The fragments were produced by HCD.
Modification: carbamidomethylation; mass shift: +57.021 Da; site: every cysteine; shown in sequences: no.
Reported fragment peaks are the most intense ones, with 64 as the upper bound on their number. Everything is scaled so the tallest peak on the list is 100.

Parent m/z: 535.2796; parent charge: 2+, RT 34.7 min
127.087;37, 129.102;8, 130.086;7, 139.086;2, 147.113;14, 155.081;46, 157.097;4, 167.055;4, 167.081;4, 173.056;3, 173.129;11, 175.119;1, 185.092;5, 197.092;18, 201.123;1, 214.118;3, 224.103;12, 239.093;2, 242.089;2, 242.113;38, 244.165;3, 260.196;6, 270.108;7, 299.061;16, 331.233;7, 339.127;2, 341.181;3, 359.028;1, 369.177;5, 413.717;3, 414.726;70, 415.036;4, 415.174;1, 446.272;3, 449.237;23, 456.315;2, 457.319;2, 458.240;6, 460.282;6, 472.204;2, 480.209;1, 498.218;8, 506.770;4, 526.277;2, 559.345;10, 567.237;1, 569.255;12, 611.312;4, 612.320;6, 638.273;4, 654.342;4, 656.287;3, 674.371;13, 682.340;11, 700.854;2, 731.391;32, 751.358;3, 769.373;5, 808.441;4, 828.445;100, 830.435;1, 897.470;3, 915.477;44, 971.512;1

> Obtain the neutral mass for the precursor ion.
Neutral mass: 1068.545 Da; formula: (m/z − 1.00728) × 2.

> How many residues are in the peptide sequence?
The peptide is 11 residues long.

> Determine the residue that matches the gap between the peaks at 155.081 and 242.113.
Gap: 87.032 | Match: serine (S) | Residue mass: 87.032

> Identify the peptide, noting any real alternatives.
GPSPGDVEAIK
How sure: 99%

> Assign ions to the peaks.
a(2) at 127.087; y(1)-18 at 129.102; y(1)-17 at 130.086; y(1) at 147.113; b(2) at 155.081; int(PS-28) at 157.097; int(PS-18) at 167.081; int(GD) at 173.056; int(PS) at 185.092; a(3) at 214.118; b(3)-18 at 224.103; b(3) at 242.113; y(2) at 260.196; int(PGD) at 270.108; y(3) at 331.233; int(PGDV) at 369.177; y(8)(2+) at 414.726; y(9)-18(2+) at 449.237; y(9)(2+) at 458.240; int(PGDVE) at 498.218; y(10)(2+) at 506.770; p-18(2+) at 526.277; y(5) at 559.345; int(PGDVEA) at 569.255; y(6) at 674.371; y(7) at 731.391; y(8) at 828.445; y(9)-18 at 897.470; y(9) at 915.477

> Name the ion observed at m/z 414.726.
m/z 414.726 is y(8)(2+): the last 8 residues (PGDVEAIK), charge 2+.

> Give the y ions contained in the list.
y1, y2, y3, y5, y6, y7, y8, y9 and y10.

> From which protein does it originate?
U2 small nuclear ribonucleoprotein A' (SNRPA1, P09661), residues 195 to 205.

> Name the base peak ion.
You are looking at y(8) at m/z 828.445, which corresponds to the last 8 residues (PGDVEAIK), charge 1+.